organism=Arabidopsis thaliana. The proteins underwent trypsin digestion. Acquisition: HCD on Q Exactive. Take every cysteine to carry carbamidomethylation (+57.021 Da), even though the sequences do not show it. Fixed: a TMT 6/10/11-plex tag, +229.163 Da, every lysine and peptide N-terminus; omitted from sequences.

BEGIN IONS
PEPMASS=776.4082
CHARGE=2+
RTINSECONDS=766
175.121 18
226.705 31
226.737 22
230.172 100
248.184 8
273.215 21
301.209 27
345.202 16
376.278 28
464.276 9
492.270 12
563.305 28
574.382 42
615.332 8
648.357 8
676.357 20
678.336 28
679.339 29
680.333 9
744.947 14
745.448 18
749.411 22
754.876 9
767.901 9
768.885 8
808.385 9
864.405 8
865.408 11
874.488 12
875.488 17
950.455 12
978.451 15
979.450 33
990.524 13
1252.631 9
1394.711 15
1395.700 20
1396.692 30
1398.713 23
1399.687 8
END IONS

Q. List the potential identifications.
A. AFDDEGNPTK
Probability: 90%
Close rivals: none

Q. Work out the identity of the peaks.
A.
* 230.17 = whole tag
* 574.38 = y3
* 678.34 = b4
* 563.31 = b3
* 376.28 = y1
* 301.21 = b1
* 273.22 = a1
* 745.45 = y5
* 978.45 = b7
* 950.46 = a7
* 874.49 = y6
* 767.90 = prec-NH3++
* 864.41 = b6